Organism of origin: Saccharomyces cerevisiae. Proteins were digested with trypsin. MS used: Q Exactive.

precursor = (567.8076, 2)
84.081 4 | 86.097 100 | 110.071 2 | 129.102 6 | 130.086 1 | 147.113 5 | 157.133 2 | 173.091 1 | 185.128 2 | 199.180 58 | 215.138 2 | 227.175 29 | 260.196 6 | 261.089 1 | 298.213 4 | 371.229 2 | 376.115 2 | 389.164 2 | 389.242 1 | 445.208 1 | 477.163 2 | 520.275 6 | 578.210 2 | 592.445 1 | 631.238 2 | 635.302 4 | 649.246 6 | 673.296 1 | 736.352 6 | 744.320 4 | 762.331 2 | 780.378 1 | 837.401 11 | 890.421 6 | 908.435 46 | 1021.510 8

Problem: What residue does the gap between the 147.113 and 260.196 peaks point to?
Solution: A residue mass of 113.084, that of leucine or isoleucine (L/I), matches the observed gap of 113.083.

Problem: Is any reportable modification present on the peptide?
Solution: No modification to report.

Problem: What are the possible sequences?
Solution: ILATTDMEIK
Confidence: 99%

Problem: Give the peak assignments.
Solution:
86.097 imm(L/I)
199.180 a2
908.435 y8
227.175 b2
837.401 y7
1021.510 y9
520.275 y4
260.196 y2
736.352 y6
890.421 y8-18
129.102 y1-18
147.113 y1
84.081 imm(K-17)
635.302 y5
298.213 b3
371.229 y3-18
389.164 ATTD internal
376.115 DME internal
477.163 TDME internal
157.133 LA-28 internal
185.128 LA internal
173.091 AT internal
261.089 ME internal
389.242 y3
130.086 y1-17

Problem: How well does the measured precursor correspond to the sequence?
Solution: Against the calculated m/z of 567.8074, the error is +0.4 ppm.

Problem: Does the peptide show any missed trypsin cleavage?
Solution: No, none.

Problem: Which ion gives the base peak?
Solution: The ion imm(L/I) gives the peak at m/z 86.097; it corresponds to the immonium ion of leucine or isoleucine.

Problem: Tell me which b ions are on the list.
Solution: b2 and b3.